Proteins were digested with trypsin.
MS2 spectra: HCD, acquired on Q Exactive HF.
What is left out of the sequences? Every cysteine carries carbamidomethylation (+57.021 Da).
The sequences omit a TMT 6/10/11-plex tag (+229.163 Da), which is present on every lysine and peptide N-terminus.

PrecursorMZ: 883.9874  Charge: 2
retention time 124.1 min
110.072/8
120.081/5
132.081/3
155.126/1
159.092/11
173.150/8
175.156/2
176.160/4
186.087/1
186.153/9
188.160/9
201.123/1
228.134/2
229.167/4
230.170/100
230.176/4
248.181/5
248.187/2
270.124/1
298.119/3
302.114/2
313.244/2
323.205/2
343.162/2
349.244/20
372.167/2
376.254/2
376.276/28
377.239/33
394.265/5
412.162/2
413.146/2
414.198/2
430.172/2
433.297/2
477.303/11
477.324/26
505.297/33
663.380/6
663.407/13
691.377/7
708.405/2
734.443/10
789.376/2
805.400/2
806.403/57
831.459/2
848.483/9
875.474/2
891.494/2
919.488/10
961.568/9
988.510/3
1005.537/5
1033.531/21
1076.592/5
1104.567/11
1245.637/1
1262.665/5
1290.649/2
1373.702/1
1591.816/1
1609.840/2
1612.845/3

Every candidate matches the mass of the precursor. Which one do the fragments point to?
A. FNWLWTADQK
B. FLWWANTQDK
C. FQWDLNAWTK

Chosen: C (FQWDLNAWTK). Per candidate, the matched b and y ions number 2 for A, 2 for B and 16 for C.

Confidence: 0.99
Fragment ions: intact tag = 230.170, b4 = 806.403, b2 = 505.297, b1 = 377.239, y1 = 376.276, y2 = 477.324, b6 = 1033.531, a1 = 349.244, y3 = 663.407, a2 = 477.303, b7 = 1104.567, W immonium = 159.092, b5 = 919.488, y4 = 734.443, y5 = 848.483, y6 = 961.568, b3 = 691.377, a3 = 663.380, y8 = 1262.665, y7 = 1076.592, F immonium = 120.081, a6 = 1005.537, b4-NH3 = 789.376, internal DLNA = 414.198, a5 = 891.494, y5-NH3 = 831.459, b8 = 1290.649, internal WD = 302.114, internal DLN = 343.162, internal LN = 228.134, internal QWD = 430.172, parent-NH3^2 = 875.474, internal NAW = 372.167, y8-NH3 = 1245.637, internal NA = 186.087